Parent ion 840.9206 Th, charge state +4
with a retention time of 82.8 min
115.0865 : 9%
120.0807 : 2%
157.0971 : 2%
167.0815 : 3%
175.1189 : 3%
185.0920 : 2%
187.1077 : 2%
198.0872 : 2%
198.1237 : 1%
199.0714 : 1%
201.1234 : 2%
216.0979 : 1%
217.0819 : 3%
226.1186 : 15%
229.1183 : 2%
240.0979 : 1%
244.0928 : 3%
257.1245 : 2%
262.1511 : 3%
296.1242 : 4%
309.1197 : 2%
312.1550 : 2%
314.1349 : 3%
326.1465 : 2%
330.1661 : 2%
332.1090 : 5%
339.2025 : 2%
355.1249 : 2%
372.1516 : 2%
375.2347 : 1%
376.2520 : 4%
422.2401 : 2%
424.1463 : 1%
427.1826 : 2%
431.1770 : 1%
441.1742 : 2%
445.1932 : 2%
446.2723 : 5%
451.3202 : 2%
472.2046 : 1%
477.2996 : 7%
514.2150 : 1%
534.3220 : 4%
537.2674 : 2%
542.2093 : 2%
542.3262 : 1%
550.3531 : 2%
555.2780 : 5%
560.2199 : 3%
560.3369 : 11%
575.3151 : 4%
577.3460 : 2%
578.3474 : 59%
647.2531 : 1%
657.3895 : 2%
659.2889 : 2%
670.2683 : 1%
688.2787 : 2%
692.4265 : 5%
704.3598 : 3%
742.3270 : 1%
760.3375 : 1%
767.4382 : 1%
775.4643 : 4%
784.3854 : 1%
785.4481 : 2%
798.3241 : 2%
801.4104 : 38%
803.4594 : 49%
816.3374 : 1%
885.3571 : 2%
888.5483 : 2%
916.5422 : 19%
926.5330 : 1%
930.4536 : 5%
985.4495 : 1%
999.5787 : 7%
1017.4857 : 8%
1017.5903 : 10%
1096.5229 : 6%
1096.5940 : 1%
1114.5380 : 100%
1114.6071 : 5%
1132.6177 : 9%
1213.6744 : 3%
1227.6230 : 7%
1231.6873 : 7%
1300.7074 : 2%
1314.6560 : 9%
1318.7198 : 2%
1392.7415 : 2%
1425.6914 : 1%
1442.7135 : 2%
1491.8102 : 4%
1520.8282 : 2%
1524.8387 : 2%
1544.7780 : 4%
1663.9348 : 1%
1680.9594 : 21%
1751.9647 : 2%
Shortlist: {"(tmtpro)-ATTPQLTDVSEDLDQQSLPSEPEEALSR": "very strong, 99%"}
Chemical formula: C135[13C]7H231N35[15N]2O56; Monoisotopic mass: 3359.6541 Da; Precursor error: -0.2 ppm; Intensity explained: 83%; Bond coverage: 22 of 27; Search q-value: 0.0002; Source protein: Reticulophagy regulator 2 (Retreg2, Q3MHU5); Location: 323-350; Order taken from the database: P4-Q5, E11-Q15
Peak annotations: internal PS-CO = 157.0971 | internal PS-H2O = 167.0815 | y1 = 175.1189 | internal PS = 185.0920 | internal VS = 187.1077 | internal QS-H2O = 198.0872 | internal PQ-CO = 198.1237 | internal TD-H2O = 199.0714 | internal SL = 201.1234 | internal QS = 216.0979 | internal TD = 217.0819 | internal PQ = 226.1186 | internal DL = 229.1183 | internal DQ = 244.0928 | internal QQ = 257.1245 | y2 = 262.1511 | internal PSE-H2O = 296.1242 | internal LTD-H2O = 312.1550 | internal PSE = 314.1349 | internal LTD = 330.1661 | internal SED = 332.1090 | internal PQL = 339.2025 | internal DQQ = 372.1516 | y3 = 375.2347 | b1 = 376.2520 | internal PEEA = 427.1826 | internal DVSE = 431.1770 | internal SEDL = 445.1932 | y4 = 446.2723 | internal DLDQ = 472.2046 | b2 = 477.2996 | a3 = 550.3531 | internal PQLTD = 555.2780 | b3-H2O = 560.3369 | y5 = 575.3151 | b3 = 578.3474 | b4-H2O = 657.3895 | y6 = 704.3598 | a5 = 775.4643 | y7-NH3 = 784.3854 | b5-H2O = 785.4481 | y7 = 801.4104 | b5 = 803.4594 | a6 = 888.5483 | b6 = 916.5422 | y8 = 930.4536 | b7-H2O = 999.5787 | y9 = 1017.4857 | b7 = 1017.5903 | y10-H2O = 1096.5229 | y10 = 1114.5380 | b8-H2O = 1114.6071 | b8 = 1132.6177 | b9-H2O = 1213.6744 | y11 = 1227.6230 | b9 = 1231.6873 | b10-H2O = 1300.7074 | y12 = 1314.6560 | b10 = 1318.7198 | y13-NH3 = 1425.6914 | y13 = 1442.7135 | b12-H2O = 1544.7780

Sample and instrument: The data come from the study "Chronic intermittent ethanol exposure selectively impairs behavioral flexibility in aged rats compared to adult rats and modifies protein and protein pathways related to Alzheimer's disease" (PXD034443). Sample: Rattus norvegicus. Sample details: material: hippocampus; time: aged (70 weeks old at start); tmt mix: ethanol gavage and water gavage rats; fraction: 7. Digestion was done with trypsin. Instrument | Q Exactive HF.